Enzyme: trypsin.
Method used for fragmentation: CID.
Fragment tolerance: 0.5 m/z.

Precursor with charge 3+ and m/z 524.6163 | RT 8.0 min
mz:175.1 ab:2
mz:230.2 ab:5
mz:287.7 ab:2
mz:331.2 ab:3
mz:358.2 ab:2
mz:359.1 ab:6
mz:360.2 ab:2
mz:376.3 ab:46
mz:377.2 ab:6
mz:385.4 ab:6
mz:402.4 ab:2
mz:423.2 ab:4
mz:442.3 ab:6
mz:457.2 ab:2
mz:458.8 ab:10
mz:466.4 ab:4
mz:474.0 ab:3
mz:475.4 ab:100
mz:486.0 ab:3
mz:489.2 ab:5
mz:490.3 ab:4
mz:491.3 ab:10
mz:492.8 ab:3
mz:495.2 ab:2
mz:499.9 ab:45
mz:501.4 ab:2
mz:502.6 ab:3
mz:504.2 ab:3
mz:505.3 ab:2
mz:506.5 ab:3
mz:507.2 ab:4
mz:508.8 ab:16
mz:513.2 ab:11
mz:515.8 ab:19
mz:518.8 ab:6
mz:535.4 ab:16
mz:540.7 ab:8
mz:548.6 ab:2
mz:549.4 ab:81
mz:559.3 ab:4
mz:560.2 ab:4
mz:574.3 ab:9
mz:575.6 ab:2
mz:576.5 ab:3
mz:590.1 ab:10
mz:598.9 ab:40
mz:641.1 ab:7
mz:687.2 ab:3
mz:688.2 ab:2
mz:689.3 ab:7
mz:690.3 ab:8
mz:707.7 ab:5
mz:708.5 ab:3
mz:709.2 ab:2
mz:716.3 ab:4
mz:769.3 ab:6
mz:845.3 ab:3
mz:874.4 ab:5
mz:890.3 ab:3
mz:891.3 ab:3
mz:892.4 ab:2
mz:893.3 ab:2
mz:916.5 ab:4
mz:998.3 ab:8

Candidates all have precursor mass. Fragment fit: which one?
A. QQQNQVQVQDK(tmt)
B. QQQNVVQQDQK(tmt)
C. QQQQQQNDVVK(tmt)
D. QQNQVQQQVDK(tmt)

C. Matched ions (b and y): 4 for A, 3 for B, 12 for C and 4 for D.

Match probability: 99%
Peaks accounted for: 376.3: y1+, 377.2: y1+ 13C, 402.4: y5++, 466.4: y6++, 475.4: y2+, 499.9: b8++, 513.2: b4+, 549.4: b9++, 574.3: y3+, 590.1: b10-H2O++ or b10-NH3++, 598.9: b10++, 641.1: b5+, 689.3: y4+, 769.3: b6+, 998.3: b8+